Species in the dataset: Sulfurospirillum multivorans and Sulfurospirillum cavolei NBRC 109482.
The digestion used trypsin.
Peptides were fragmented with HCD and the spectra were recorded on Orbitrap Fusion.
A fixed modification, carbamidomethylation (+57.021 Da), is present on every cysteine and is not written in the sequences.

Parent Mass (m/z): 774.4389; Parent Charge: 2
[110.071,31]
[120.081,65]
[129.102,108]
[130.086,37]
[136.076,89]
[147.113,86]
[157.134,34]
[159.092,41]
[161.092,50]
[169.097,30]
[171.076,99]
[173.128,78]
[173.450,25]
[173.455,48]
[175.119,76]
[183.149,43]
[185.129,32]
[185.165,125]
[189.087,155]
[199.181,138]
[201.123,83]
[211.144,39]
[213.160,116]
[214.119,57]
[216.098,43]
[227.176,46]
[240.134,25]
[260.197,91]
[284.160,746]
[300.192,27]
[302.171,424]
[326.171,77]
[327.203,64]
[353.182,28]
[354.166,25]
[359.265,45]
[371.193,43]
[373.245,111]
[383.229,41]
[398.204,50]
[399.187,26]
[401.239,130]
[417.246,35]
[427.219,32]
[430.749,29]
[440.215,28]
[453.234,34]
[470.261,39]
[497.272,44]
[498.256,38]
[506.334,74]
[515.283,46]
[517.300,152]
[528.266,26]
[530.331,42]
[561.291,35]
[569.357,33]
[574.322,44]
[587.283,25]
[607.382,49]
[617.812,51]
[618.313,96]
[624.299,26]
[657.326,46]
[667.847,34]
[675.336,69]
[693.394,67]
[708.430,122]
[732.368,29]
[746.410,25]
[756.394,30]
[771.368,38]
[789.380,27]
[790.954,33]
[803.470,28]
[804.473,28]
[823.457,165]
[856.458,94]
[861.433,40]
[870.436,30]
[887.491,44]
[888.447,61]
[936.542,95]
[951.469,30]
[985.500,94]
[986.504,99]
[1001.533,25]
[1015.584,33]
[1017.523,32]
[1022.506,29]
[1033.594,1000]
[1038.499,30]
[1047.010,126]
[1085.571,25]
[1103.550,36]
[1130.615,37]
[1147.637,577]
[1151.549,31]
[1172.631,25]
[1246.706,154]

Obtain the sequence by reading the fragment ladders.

The neutral mass calculated from the precursor m/z 774.4389 and charge 2+ is 1546.863 Da.

With water plus a proton (19.018) as the starting point, the y ladder from the C-terminus reads:
y1 147.113: +128.095 = K
y2 260.197: +113.084 = L/I
y3 359.265: +99.068 = V
y4 506.334: +147.069 = F
y5 607.382: +101.048 = T
y6 708.430: +101.048 = T
y7 823.457: +115.027 = D
y8 936.542: +113.085 = L/I
y9 1033.594: +97.052 = P
y10 1147.637: +114.043 = N
y11 1246.706: +99.069 = V
From the final y ion to the full peptide (MH+): 301.16 = an unread stretch

b ladder, read from the N-terminal end, beginning with a proton (1.007):
b2 189.087: +188.080 = a gap consistent with G + M, or S + T
b3 302.171: +113.084 = L/I
b4 401.239: +99.068 = V
b5 515.283: +114.044 = N

Partial sequence: <188.080>LVNPLDTTFVLK. I and L are not distinguished.

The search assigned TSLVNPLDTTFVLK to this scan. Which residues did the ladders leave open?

188.080 = TS (calculated 188.080)
Total: 1546.861 Da calculated, 1546.863 Da from the precursor.

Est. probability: 99%
What each peak is: y1 147.11, y2 260.20, y3 359.27, y4 506.33, y5 607.38, y6 708.43, y7 823.46, y8 936.54, y9 1033.59, y9++ 517.30, y10 1147.64, y10++ 574.32, y11 1246.71, b2 189.09, b3 302.17, b4 401.24, b5 515.28, y1-H2O 129.10, y1-NH3 130.09, y9-H2O 1015.58, y10-NH3 1130.62, b2-H2O 171.08, b3-H2O 284.16, b4-H2O 383.23, b5-H2O 497.27, b5-NH3 498.26, a2 161.09, a4 373.25, internal-SL-CO 173.13, internal-PL-CO 183.15, internal-LV-CO 185.17, internal-SL 201.12, internal-PL 211.14, internal-LV 213.16, internal-VN 214.12, internal-SLV 300.19, internal-PLD 326.17, internal-LVN 327.20, internal-PLDT 427.22, internal-NPLD 440.22, internal-PLDTT 528.27, internal-PLDTTF 675.34, immonium F 120.08
Likely interfering peptide: IIWRPHGMENVEYYIIER, charge 3, m/z 773.40; its peaks: y1 175.12, b2 227.18, y3 417.25, y4 530.33, b4 569.36, y5 693.39, b6 803.47, y6 856.46, y7 985.50